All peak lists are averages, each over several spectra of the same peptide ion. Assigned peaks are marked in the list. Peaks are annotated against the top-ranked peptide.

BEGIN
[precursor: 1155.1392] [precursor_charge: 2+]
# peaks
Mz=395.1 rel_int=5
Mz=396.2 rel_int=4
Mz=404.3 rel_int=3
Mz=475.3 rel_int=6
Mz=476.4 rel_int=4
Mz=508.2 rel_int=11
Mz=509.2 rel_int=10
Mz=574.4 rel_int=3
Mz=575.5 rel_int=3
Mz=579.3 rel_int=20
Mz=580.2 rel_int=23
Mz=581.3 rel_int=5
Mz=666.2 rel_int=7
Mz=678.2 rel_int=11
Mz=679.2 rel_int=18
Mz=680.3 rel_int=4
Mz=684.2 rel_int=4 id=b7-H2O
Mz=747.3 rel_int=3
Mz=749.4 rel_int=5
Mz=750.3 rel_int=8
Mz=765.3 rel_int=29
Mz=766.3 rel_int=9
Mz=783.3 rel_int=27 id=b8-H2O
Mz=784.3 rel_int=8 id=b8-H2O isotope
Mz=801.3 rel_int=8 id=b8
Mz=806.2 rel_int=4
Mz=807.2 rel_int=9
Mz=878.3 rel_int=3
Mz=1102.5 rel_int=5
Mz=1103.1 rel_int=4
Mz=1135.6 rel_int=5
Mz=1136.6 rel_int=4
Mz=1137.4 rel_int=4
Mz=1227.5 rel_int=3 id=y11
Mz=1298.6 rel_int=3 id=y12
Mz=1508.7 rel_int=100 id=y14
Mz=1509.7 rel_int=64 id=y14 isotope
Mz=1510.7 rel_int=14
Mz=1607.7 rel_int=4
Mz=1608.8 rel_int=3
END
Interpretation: SVIETATVPLAQQQADALLNVK (uncertain, 60%) or other (uncertain, 40%)

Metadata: Origin (species): Escherichia coli. The method of fragmentation was CID. Expect fragment mass errors of up to 0.5 m/z.